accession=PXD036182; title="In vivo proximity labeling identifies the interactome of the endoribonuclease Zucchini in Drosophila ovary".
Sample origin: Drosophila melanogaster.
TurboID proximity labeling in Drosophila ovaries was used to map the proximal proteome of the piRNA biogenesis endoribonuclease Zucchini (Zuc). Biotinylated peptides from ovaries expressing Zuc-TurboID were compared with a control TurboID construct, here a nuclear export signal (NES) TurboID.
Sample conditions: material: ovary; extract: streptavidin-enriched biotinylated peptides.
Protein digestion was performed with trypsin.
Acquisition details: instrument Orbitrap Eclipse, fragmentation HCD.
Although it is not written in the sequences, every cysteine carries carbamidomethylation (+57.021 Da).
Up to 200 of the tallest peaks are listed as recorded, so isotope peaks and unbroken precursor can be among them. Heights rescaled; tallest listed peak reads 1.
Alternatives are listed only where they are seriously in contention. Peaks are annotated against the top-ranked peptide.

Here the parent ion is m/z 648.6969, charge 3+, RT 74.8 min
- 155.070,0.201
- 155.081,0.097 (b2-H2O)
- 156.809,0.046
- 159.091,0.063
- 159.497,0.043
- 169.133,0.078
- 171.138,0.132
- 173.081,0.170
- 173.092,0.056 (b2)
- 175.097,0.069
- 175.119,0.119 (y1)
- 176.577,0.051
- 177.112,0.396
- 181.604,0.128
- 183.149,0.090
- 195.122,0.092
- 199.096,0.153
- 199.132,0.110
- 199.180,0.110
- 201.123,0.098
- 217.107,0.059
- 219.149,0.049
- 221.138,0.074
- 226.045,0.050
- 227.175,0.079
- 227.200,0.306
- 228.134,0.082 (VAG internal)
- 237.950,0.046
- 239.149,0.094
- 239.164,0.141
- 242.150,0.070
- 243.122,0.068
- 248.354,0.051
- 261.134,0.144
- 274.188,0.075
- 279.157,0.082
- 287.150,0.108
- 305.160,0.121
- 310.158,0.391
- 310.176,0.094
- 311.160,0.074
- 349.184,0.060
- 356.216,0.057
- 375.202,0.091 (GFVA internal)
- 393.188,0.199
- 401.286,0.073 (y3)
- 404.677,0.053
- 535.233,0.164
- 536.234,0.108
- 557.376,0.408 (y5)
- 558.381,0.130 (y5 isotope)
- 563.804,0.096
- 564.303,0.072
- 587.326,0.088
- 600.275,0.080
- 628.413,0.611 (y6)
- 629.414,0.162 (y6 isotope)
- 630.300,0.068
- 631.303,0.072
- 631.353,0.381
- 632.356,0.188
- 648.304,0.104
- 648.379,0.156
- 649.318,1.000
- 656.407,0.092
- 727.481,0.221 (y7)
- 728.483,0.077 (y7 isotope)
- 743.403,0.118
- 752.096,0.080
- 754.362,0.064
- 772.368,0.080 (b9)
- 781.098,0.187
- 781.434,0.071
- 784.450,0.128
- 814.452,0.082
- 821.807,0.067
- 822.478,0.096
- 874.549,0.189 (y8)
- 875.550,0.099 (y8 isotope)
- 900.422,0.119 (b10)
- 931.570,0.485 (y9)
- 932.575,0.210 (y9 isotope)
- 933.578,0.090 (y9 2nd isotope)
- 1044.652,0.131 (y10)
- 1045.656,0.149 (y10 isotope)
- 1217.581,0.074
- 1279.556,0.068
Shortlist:
- TAGASMGPVQLGFVAGVILR	99%
Elemental formula: C87H146N24O24S
Precursor mass error: +1.3 ppm
Bond coverage: 10 of 19
Source protein: V-type proton ATPase subunit a (Vha100-1, Q8IML3)
Organism: Drosophila melanogaster
Measured neutral mass: 1943.069 Da
Order not fixed by the main ion series: T1-A2, G3-V9, G16-V17